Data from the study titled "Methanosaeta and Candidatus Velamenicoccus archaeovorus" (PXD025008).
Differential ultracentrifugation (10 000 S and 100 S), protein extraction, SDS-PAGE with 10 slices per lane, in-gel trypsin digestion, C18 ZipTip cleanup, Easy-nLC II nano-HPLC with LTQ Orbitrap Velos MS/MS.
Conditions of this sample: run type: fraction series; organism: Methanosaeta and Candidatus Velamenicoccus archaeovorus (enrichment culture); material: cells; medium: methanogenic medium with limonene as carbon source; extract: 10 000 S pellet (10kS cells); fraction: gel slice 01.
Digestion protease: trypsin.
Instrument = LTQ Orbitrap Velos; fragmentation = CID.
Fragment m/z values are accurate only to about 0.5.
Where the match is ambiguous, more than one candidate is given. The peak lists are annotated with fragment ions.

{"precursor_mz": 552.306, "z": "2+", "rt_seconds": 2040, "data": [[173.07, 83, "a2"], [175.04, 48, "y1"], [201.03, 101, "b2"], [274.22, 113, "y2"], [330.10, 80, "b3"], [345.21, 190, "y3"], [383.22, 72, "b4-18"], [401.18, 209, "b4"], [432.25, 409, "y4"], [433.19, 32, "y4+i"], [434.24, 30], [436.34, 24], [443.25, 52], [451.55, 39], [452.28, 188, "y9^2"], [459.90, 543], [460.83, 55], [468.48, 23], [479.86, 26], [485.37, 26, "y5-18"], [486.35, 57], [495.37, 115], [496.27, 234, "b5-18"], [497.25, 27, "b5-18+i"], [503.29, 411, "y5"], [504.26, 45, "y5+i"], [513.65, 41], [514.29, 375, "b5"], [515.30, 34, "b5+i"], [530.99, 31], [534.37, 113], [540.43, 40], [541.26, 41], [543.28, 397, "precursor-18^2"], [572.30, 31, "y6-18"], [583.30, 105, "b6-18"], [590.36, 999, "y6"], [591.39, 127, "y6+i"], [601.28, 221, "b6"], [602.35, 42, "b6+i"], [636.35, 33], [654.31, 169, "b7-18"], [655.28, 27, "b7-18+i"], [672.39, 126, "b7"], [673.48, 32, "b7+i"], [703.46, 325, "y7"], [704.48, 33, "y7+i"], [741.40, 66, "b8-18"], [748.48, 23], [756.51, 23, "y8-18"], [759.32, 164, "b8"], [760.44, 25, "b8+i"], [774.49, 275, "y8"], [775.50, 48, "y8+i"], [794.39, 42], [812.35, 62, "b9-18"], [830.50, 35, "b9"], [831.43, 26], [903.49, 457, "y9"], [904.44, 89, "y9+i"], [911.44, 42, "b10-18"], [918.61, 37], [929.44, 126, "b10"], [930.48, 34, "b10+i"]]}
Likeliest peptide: SIEALSASAVR (confident, 99%)
Monoisotopic mass: 1102.5982 Da | Intensity explained: 83% | Residues whose order the peaks leave open: S1-I2